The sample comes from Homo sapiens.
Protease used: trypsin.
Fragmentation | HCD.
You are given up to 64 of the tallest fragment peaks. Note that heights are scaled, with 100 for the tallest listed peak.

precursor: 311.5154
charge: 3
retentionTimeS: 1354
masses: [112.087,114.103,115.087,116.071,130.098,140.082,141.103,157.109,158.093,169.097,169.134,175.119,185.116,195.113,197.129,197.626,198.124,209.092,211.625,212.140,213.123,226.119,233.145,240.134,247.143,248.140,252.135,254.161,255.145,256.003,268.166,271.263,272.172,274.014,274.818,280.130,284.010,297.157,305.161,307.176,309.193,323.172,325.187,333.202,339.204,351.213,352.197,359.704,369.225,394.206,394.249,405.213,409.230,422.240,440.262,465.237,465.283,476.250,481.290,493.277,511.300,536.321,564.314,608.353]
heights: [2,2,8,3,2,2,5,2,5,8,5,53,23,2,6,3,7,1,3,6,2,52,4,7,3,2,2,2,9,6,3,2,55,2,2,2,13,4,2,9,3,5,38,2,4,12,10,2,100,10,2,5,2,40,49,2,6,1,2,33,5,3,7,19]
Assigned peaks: immonium R-NH3 at 112.087; int. PA-CO at 141.103; y1-H2O at 157.109; y1-NH3 at 158.093; int. PA at 169.097; a2 at 169.134; y1 at 175.119; y3^2+ at 185.116; int. PP at 195.113; b2 at 197.129; int. PQ-CO at 198.124; int. PQ at 226.119; int. PAA at 240.134; y2-H2O at 254.161; y2-NH3 at 255.145; y2 at 272.172; int. QPA at 297.157; b3-H2O at 307.176; int. PQP at 323.172; b3 at 325.187; y3-H2O at 351.213; y3-NH3 at 352.197; y3 at 369.225; int. PQPA at 394.206; b4-NH3 at 405.213; b4 at 422.240; y4 at 440.262; a5 at 465.283; b5-NH3 at 476.250; b5 at 493.277; y5 at 511.300; a6 at 536.321; b6 at 564.314; y6 at 608.353
Interpretation: VPQPAAPPR [very high, 98%]
Chemical formula: C42H69N13O11
Calculated mass: 931.5240 Da
Share of listed intensity explained: 87%
Backbone bonds with an ion: 7 of 8
Protein match: Myocyte-specific enhancer factor 2B (MEF2B, Q02080)
Organism: Homo sapiens
Order not shown by the fragments: V1-P2